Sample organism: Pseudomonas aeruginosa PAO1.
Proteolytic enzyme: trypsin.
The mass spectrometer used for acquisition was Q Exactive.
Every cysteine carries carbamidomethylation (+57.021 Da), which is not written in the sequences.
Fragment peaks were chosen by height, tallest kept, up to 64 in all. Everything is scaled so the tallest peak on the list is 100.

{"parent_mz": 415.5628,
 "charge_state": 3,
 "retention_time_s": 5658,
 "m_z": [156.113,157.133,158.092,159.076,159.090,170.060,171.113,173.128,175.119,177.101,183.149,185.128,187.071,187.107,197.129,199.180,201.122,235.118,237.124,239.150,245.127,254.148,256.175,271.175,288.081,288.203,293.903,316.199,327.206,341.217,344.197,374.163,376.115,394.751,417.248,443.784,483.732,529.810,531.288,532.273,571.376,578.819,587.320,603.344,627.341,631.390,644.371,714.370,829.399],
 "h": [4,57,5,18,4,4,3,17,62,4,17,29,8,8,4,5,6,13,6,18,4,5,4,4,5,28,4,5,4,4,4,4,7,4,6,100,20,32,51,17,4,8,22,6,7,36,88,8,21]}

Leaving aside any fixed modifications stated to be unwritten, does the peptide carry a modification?
No, there is none to report.

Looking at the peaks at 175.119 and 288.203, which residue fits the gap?
A residue mass of 113.084, that of leucine or isoleucine (L/I), matches the observed gap of 113.084.

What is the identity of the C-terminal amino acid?
Arginine, R.

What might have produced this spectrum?
ADGDVRPFVLR [0.99]

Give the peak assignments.
158.092 y1-NH3, 159.076 a2, 175.119 y1, 187.071 b2, 245.127 internal-PF, 256.175 internal-VR, 271.175 y2-NH3, 288.081 internal-DGD, 288.203 y2, 316.199 y5++, 344.197 internal-PFV, 443.784 y7++, 529.810 y9++, 587.320 y10++, 631.390 y5

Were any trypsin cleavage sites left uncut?
Missed sites: 0.